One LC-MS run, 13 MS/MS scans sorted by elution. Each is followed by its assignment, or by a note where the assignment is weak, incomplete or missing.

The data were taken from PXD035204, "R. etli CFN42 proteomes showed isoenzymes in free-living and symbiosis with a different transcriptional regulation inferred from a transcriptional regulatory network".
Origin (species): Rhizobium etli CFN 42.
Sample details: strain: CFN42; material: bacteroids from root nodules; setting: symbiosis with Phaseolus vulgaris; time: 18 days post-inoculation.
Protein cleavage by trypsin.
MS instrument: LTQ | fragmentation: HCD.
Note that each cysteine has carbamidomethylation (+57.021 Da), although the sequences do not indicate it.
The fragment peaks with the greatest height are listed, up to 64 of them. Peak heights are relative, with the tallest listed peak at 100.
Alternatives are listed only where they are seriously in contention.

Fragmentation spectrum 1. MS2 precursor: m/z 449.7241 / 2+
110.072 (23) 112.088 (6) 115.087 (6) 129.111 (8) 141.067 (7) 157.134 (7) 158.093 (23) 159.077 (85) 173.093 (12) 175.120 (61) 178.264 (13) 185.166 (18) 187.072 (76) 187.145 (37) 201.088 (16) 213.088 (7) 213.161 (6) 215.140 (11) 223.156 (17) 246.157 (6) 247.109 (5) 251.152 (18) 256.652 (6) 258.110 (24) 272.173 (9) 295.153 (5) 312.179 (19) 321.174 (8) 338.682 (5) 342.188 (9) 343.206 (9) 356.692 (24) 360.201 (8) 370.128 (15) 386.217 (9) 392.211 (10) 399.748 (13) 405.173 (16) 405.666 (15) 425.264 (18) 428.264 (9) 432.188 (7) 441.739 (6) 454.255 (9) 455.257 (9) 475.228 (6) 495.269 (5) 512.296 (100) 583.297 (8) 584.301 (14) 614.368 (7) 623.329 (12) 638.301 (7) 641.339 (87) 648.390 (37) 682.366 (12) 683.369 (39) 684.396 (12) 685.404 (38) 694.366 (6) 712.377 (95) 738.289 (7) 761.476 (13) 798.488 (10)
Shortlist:
* DAAESIHR (confidence 99%)
Matched intensity: 61%
Bonds covered: 7 of 7
Interpreted peaks:
ion	m/z
immonium H	110.072
immonium R-NH3	112.088
y1-NH3	158.093
a2	159.077
internal-AE-CO	173.093
y1	175.120
b2	187.072
internal-AE	201.088
internal-IH-CO	223.156
internal-IH	251.152
y4²⁺	256.652
b3	258.110
y2-NH3	295.153
y2	312.179
y5²⁺	321.174
y6²⁺	356.692
y7²⁺	392.211
y3	425.264
y4-NH3	495.269
y4	512.296
y5-H2O	623.329
y5	641.339
y6-H2O	694.366
y6	712.377

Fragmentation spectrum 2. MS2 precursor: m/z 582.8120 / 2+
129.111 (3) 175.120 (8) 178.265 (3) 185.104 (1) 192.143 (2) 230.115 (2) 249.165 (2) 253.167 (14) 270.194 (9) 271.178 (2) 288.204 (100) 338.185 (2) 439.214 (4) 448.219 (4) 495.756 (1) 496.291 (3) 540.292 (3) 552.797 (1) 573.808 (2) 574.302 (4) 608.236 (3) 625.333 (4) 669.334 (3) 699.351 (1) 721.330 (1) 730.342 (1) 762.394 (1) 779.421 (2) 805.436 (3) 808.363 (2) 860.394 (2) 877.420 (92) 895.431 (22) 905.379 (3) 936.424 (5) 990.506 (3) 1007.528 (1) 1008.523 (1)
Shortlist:
* IRPEEHDIR (confidence 99%)
Matched intensity: 88%
Bonds covered: 6 of 8
Interpreted peaks:
ion	m/z
y1	175.120
b2-NH3	253.167
b2	270.194
y2-NH3	271.178
y2	288.204
b7²⁺	439.214
y7²⁺	448.219
b8²⁺	495.756
b4	496.291
y4	540.292
parent-H2O²⁺	573.808
parent-NH3²⁺	574.302
internal-PEEHD	608.236
b5	625.333
y5	669.334
b6	762.394
b7-NH3	860.394
b7	877.420
y7	895.431
b8	990.506

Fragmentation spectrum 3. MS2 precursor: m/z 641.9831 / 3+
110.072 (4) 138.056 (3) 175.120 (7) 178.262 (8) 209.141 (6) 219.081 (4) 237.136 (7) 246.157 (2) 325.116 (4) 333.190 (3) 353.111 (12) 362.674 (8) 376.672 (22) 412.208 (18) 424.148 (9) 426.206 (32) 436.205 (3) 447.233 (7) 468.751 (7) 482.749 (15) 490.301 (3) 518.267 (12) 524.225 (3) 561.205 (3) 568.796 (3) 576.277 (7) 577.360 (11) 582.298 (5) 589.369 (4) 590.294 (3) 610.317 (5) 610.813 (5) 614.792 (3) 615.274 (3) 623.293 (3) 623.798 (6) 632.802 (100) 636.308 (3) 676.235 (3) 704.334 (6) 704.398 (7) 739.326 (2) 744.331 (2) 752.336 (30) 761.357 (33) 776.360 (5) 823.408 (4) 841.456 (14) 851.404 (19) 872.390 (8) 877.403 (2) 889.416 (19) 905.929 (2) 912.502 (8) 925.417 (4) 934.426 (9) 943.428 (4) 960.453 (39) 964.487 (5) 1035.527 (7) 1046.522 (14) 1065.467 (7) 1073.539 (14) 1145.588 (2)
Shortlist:
* LDDRDHVIAQGQENSAR (confidence 99%)
Matched intensity: 54%
Bonds covered: 13 of 16
Interpreted peaks:
ion	m/z
immonium H	110.072
y1	175.120
internal-HV-CO	209.141
internal-HV	237.136
y2	246.157
y3	333.190
b6²⁺	376.672
b7²⁺	426.206
y8-H2O²⁺	436.205
y4	447.233
b8²⁺	482.749
b9²⁺	518.267
internal-DRDH	524.225
y5	576.277
b10²⁺	582.298
b11²⁺	610.813
b5	615.274
parent-NH3³⁺	636.308
y6	704.334
y7-NH3	744.331
b6	752.336
y7	761.357
a7	823.408
b7	851.404
y8-NH3	872.390
y8	889.416
y16²⁺	905.929
y9-NH3	943.428
y9	960.453
b8	964.487
b9	1035.527
y10	1073.539

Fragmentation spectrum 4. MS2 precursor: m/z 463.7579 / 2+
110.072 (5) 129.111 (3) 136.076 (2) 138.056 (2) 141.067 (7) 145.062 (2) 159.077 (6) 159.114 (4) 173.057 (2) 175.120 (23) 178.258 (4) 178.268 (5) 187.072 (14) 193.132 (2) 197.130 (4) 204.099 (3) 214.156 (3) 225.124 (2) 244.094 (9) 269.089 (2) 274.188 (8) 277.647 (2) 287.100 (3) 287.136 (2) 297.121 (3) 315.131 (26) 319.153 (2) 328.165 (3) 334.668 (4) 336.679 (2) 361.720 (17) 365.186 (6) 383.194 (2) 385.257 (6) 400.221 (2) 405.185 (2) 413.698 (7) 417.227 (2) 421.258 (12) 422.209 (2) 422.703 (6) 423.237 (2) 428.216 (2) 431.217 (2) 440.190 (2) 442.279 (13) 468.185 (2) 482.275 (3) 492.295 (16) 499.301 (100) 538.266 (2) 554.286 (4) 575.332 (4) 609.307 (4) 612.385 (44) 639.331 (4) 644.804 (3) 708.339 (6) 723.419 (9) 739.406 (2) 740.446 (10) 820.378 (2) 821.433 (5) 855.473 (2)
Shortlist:
* ADQLGGPIR (confidence 99%)
Matched intensity: 59%
Bonds covered: 7 of 8
Interpreted peaks:
ion	m/z
a2	159.077
y1	175.120
b2	187.072
internal-DQ	244.094
a3	287.136
b3-H2O	297.121
b3	315.131
y3	385.257
a4	400.221
b4	428.216
y4	442.279
y5-NH3	482.275
y5	499.301
y6	612.385
y7-NH3	723.419
y7	740.446
y8	855.473
Probable co-eluting peptide: DGNM[+15.9949]AFVR (2+, m/z 463.22): b2 173.057, y2 274.188, b3 287.100, y3 421.258, y4 492.295, y5 639.331

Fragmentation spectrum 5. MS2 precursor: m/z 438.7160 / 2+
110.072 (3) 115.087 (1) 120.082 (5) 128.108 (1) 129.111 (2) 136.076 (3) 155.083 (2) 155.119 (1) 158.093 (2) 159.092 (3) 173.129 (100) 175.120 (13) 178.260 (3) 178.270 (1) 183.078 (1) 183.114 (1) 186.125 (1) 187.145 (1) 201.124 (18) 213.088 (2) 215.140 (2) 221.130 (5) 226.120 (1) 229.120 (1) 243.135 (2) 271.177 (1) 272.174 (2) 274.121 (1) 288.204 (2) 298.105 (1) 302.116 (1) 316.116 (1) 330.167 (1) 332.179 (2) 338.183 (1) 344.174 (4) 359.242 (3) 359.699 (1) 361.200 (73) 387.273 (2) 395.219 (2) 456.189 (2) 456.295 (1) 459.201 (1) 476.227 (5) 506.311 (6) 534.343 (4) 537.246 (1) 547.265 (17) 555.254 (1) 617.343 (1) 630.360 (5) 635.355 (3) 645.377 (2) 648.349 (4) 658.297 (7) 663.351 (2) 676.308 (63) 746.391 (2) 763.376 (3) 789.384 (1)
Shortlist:
* SLEADWR (confidence 99%)
Matched intensity: 78%
Bonds covered: 5 of 6
Interpreted peaks:
ion	m/z
y1-NH3	158.093
immonium W	159.092
a2	173.129
y1	175.120
b2-H2O	183.114
b2	201.124
internal-LE-CO	215.140
internal-LE	243.135
internal-DW-CO	274.121
internal-EAD-H2O	298.105
internal-DW	302.116
internal-EAD	316.116
b3	330.167
y2-NH3	344.174
y2	361.200
y3-NH3	459.201
y3	476.227
y4	547.265
y5-H2O	658.297
y5	676.308

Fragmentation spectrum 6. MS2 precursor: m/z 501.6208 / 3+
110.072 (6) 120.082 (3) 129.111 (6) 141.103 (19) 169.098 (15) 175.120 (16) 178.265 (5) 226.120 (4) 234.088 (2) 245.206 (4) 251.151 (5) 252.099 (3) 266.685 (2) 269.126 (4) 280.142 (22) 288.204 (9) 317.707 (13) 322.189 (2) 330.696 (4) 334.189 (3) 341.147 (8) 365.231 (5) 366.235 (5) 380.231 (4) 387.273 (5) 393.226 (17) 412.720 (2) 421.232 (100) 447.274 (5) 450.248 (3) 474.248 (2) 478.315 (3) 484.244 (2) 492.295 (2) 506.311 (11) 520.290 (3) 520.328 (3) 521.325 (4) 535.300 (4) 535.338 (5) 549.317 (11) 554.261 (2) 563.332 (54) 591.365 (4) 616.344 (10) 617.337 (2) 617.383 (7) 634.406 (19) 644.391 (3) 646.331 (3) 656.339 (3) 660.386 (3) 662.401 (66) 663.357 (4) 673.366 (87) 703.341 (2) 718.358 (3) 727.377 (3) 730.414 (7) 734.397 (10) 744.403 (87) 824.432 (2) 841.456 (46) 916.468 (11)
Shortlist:
* AAHLLGVPAGDNVIR (confidence 99%)
Matched intensity: 81%
Bonds covered: 11 of 14
Interpreted peaks:
ion	m/z
immonium H	110.072
internal-PA-CO	141.103
internal-PA	169.098
y1	175.120
internal-PAG	226.120
internal-HL	251.151
b3	280.142
y2	288.204
internal-AHL	322.189
internal-PAGD	341.147
a4	365.231
b8²⁺	380.231
y3	387.273
b4	393.226
y8-NH3²⁺	412.720
y8²⁺	421.232
a5	478.315
b5	506.311
a6	535.338
internal-PAGDNV	554.261
b6	563.332
y5	616.344
a7	634.406
b7-H2O	644.391
y6-NH3	656.339
b7	662.401
y6	673.366
y7-NH3	727.377
y7	744.403
y8-NH3	824.432
y8	841.456

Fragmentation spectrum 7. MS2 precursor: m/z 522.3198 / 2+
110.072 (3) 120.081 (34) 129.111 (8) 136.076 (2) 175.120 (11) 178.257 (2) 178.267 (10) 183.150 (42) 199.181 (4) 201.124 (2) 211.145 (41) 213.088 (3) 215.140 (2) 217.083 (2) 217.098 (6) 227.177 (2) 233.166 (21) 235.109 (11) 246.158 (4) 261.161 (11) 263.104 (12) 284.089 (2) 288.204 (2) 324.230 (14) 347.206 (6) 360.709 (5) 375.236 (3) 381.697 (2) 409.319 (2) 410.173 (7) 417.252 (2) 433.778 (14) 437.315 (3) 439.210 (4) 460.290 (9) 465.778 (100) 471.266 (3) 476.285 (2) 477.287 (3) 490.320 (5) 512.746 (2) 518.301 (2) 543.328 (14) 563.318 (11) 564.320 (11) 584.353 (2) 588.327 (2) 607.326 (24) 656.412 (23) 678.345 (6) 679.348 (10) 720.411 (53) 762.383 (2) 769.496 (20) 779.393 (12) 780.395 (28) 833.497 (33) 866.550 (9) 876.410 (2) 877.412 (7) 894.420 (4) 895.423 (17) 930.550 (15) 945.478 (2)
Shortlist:
* LPIIM[+15.9949]LTAR (confidence 60%)
* IPILM[+15.9949]LTAR (confidence 40%)
Interpreted peaks, taking the likeliest candidate:
ion	m/z
y1	175.120
a2	183.150
internal-II-CO	199.181
b2	211.145
internal-LT	215.140
internal-II	227.177
y2	246.158
b3	324.230
y3	347.206
y6²⁺	360.709
a4	409.319
y7²⁺	417.252
y8-CH4SO²⁺	433.778
b4	437.315
y4	460.290
y8²⁺	465.778
internal-PIIM[+15.9949]	471.266
parent-CH4SO²⁺	490.320
y5-CH4SO	543.328
b5	584.353
y5	607.326
y6-CH4SO	656.412
y6	720.411
y7-CH4SO	769.496
y7	833.497
y8-CH4SO	866.550
y8	930.550

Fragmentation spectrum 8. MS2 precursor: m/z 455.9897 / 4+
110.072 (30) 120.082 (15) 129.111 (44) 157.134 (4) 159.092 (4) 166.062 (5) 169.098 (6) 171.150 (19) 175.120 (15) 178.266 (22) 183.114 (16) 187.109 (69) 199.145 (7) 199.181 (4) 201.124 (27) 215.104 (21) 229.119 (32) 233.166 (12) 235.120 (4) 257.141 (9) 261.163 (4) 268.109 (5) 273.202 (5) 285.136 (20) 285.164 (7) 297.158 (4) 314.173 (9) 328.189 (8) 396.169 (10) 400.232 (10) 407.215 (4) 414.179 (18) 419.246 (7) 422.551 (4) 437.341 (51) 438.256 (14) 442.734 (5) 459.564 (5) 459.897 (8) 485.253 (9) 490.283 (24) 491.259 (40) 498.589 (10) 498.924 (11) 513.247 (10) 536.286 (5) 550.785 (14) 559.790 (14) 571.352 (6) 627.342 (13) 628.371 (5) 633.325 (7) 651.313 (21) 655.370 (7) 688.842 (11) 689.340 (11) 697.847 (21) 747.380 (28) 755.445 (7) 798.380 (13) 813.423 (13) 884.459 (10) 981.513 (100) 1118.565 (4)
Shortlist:
* LDVVEFHPAWHALMR (confidence 99%)
Matched intensity: 68%
Bonds covered: 12 of 14
Interpreted peaks:
ion	m/z
immonium H	110.072
immonium F	120.082
immonium W	159.092
internal-PA	169.098
internal-VV-CO	171.150
y1	175.120
internal-DV-CO	187.109
internal-VV	199.145
a2	201.124
internal-DV	215.104
b2	229.119
internal-HP	235.120
internal-FH-CO	257.141
internal-FH	285.136
y5²⁺	314.173
b3	328.189
internal-EFH-H2O	396.169
y6²⁺	407.215
internal-EFH	414.179
y3	419.246
y10³⁺	422.551
y7²⁺	442.734
y4	490.283
y8²⁺	491.259
y12³⁺	498.589
y12³⁺ isotope	498.924
internal-VEFH	513.247
y9²⁺	559.790
y5	627.342
y10²⁺	633.325
y11-H2O²⁺	688.842
y11-H2O²⁺ isotope	689.340
y11²⁺	697.847
y12²⁺	747.380
y6	813.423
y7	884.459
y8	981.513
y9	1118.565

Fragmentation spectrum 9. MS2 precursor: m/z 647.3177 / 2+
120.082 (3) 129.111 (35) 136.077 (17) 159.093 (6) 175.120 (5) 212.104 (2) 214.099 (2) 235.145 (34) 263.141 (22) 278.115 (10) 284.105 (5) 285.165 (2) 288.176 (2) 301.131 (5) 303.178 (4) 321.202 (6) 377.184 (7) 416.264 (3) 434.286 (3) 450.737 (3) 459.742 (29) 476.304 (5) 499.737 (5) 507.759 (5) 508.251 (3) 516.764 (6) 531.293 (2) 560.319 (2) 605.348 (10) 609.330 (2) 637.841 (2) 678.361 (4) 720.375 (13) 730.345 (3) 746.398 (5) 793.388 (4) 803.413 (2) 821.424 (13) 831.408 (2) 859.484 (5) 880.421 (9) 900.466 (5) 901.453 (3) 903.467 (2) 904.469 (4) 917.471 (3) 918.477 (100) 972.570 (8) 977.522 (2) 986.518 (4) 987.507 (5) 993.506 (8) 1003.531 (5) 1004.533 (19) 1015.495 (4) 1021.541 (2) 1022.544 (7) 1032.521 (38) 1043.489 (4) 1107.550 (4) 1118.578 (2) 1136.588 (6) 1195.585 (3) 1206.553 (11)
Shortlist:
* WNLSDFDAAVR (confidence 90%)
Matched intensity: 10%
Bonds covered: 8 of 10
Interpreted peaks:
ion	m/z
immonium F	120.082
immonium W	159.093
y1	175.120
b2-NH3	284.105
b2	301.131
y4	416.264
y5	531.293
y6	678.361
y7	793.388
y8	880.421
y9	993.506
y10	1107.550

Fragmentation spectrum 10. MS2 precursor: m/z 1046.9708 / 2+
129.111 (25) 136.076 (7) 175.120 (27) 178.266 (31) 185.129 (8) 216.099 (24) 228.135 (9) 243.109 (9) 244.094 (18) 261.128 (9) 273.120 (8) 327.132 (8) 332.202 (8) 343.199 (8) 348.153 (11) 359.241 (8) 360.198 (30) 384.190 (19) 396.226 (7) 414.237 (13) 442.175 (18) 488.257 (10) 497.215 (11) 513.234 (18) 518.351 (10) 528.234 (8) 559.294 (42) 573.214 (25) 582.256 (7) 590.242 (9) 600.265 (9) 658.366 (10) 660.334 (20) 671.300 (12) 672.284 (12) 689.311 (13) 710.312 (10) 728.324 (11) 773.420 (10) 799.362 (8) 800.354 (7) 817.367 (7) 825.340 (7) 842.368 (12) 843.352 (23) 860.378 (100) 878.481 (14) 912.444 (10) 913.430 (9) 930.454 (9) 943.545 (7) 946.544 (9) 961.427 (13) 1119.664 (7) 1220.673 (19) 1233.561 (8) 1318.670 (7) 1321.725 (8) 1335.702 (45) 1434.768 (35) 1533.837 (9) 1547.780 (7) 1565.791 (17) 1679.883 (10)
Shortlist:
* QGSWMVQLSDTPGTQESQN (confidence 90%)
Matched intensity: 40%
Bonds covered: 8 of 18
Interpreted peaks:
ion	m/z
y2-H2O	243.109
y2-NH3	244.094
b3	273.120
y3	348.153
internal-PGTQ	384.190
b4-NH3	442.175
internal-PGTQE	513.234
b5-NH3	573.214
b5	590.242
internal-PGTQES	600.265
b6-H2O	671.300
b6-NH3	672.284
b6	689.311
b7-H2O	799.362
b7	817.367
y8-H2O	842.368
y8-NH3	843.352
y8	860.378
b8-H2O	912.444
b8-NH3	913.430
b8	930.454
y9	961.427
b11	1233.561

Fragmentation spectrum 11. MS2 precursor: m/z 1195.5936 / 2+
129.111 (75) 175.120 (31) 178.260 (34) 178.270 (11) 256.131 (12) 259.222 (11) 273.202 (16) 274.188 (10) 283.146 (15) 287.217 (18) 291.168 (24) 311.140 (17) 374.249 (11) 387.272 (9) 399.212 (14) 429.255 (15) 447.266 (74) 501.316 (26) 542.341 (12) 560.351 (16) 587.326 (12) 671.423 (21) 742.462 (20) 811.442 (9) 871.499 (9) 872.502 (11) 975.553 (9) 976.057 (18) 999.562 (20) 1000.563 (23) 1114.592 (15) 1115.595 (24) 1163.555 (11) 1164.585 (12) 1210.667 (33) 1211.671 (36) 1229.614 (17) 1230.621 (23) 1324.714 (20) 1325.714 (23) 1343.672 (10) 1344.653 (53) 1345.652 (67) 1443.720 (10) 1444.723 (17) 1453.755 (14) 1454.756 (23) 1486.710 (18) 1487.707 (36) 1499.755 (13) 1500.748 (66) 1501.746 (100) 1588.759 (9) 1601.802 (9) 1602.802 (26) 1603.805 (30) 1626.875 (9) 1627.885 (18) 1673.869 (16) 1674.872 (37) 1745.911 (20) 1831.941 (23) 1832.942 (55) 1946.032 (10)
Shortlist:
* AGAIELSM[+15.9949]PTLQSAELWQESGR (confidence 50%)
* AGAIELSM[+15.9949]TPLQSAELWQESGR (confidence 10%)
Interpreted peaks, taking the likeliest candidate:
ion	m/z
y1	175.120
y13-H2O	1486.710
y13-NH3	1487.707
y14	1601.802

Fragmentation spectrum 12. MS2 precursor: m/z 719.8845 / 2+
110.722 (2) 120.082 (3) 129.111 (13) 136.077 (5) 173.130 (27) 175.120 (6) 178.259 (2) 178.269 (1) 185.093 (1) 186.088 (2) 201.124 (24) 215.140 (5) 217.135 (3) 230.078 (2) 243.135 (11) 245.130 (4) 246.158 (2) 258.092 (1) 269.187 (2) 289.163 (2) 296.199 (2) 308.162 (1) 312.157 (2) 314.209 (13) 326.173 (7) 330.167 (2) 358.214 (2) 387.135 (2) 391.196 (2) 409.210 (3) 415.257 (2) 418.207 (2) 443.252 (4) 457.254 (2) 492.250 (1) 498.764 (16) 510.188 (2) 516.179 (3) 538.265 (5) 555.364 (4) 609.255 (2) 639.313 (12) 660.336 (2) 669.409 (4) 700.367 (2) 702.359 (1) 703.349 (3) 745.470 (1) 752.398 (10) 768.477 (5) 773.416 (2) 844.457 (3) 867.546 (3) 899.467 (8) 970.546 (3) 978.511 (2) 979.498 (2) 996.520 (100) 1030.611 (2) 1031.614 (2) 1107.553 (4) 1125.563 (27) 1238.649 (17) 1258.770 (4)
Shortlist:
* SIIEPFLTFSER (confidence 99%)
Matched intensity: 75%
Bonds covered: 9 of 11
Interpreted peaks:
ion	m/z
immonium F	120.082
a2	173.130
y1	175.120
b2	201.124
internal-LT	215.140
internal-PF-CO	217.135
internal-IE	243.135
internal-PF	245.130
b3-H2O	296.199
b3	314.209
internal-PFL	358.214
y3	391.196
a4	415.257
b4	443.252
y8²⁺	498.764
y4	538.265
y5	639.313
y6	752.398
y7	899.467
y8-H2O	978.511
y8-NH3	979.498
y8	996.520
y9-H2O	1107.553
y9	1125.563
y10	1238.649
Probable co-eluting peptide: MCFAVPCEEYVVNPVLAR (3+, m/z 718.68): y2 246.158, b4 510.188, y5 555.364, b5 609.255, y6 669.409, y7 768.477, y8 867.546, y9 1030.611

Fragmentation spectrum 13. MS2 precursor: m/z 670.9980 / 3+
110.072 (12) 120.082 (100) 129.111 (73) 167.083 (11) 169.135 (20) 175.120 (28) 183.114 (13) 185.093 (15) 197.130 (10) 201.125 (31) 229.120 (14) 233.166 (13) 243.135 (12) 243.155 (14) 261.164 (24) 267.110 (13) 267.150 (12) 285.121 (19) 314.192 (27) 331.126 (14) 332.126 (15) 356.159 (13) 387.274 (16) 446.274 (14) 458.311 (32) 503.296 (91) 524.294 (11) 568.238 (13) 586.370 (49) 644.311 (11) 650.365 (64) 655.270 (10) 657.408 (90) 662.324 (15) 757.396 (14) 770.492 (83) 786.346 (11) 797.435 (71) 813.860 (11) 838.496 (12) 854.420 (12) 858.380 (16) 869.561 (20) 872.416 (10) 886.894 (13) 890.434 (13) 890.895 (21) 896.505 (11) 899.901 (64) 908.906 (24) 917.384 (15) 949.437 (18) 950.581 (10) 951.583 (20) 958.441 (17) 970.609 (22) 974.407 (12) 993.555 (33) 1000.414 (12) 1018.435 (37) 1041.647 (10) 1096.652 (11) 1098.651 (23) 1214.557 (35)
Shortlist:
* DSFLEGHMTPVFFGSALR (confidence 99%)
Matched intensity: 34%
Bonds covered: 9 of 17
Interpreted peaks:
ion	m/z
immonium H	110.072
immonium F	120.082
y1	175.120
b3-H2O	332.126
y4	446.274
y5	503.296
y6	650.365
b7	786.346
y7	797.435
y8	896.505
b8	917.384
y9	993.555
b9	1018.435
b11	1214.557